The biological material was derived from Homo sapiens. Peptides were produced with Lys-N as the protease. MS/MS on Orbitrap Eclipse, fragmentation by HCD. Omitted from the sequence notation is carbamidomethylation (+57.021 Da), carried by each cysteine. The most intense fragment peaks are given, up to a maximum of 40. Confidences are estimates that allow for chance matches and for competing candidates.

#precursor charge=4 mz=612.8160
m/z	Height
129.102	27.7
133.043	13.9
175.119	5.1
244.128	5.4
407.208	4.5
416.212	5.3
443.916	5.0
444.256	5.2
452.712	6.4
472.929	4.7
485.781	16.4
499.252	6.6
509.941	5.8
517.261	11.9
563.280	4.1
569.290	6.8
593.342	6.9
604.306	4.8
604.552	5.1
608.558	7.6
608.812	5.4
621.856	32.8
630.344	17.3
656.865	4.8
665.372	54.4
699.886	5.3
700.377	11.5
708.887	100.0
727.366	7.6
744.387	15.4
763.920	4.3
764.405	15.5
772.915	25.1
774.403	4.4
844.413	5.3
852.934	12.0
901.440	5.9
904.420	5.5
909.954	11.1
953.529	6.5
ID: KDTATLNCQSSGSKPAARLTWR - 0.99
Modifications: only the fixed ones
Mass error: +0.4 ppm
Explained intensity: 85%
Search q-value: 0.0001
From protein: Cell adhesion molecule 3 (CADM3, Q8N126)
Protein positions: 145-166
Organism: Homo sapiens
Ion assignments: 133.043 = imm. C(cam), 175.119 = y1, 244.128 = b2, 416.212 = b4, 443.916 = y12³⁺, 452.712 = b8²⁺, 472.929 = y13³⁺, 485.781 = y8²⁺, 499.252 = b5-H2O, 517.261 = b5, 593.342 = y10²⁺, 608.558 = parent-NH3⁴⁺, 608.812 = parent-NH3⁴⁺ isotope, 621.856 = y11²⁺, 630.344 = b6, 665.372 = y12²⁺, 699.886 = y13-H2O²⁺, 700.377 = y13-NH3²⁺, 708.887 = y13²⁺, 727.366 = b7-NH3, 744.387 = b7, 764.405 = y14-NH3²⁺, 772.915 = y14²⁺, 844.413 = y15-NH3²⁺, 852.934 = y15²⁺, 901.440 = y16-NH3²⁺, 904.420 = b8, 909.954 = y16²⁺, 953.529 = y8-NH3